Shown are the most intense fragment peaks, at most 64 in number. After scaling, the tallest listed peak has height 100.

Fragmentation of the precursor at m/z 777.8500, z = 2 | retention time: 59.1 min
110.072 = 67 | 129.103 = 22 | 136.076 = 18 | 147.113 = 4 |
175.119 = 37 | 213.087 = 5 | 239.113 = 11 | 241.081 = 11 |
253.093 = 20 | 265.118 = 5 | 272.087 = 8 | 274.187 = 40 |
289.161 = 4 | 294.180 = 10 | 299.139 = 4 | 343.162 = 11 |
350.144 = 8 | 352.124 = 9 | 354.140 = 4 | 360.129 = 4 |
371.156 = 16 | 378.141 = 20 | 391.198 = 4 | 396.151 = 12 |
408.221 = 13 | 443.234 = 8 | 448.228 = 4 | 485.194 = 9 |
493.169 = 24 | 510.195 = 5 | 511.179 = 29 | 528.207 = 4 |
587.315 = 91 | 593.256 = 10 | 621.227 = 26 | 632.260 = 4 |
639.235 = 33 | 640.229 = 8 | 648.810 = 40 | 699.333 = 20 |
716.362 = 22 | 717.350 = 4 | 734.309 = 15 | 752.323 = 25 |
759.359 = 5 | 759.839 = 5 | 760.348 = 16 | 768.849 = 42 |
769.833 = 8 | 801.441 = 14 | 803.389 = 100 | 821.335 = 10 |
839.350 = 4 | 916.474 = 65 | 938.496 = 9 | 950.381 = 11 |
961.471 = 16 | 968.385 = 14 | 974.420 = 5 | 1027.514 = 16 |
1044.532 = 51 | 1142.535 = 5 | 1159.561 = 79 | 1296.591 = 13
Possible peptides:
1) (ac)-DTHDQLSEPSEVR (99%)
Molecular formula: C63H99N19O27
Explained intensity: 77%
Cleavages seen: 10 of 12
Neutral mass: 1553.685 Da
Annotated peaks:
110.072  immonium H
175.119  y1+
239.113  internal TH
241.081  b2-H2O+
253.093  internal HD
274.187  y2+
354.140  internal THD
378.141  b3-H2O+
396.151  b3+
493.169  b4-H2O+
511.179  b4+
587.315  y5+
621.227  b5-H2O+
632.260  b11-H2O++
639.235  b5+
648.810  y11++
699.333  y12++
716.362  y6+
734.309  b6-H2O+
752.323  b6+
768.849  parent-H2O++
803.389  y7+
821.335  b7-H2O+
839.350  b7+
916.474  y8+
950.381  b8-H2O+
968.385  b8+
1027.514  y9-NH3+
1044.532  y9+
1142.535  y10-NH3+
1159.561  y10+

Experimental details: Biological source: Homo sapiens. Recorded for this sample: strain: OVISE; material: cultured cells; genotype: ARID1A mutant with tet-inducible wild-type ARID1A; treatment: doxycycline (ARID1A induction); dose: 1 µg/ml; time: 96 h; medium: RPMI 1640 with 10% fetal calf serum. The digesting enzyme was trypsin. The technique used to fragment the peptides was HCD.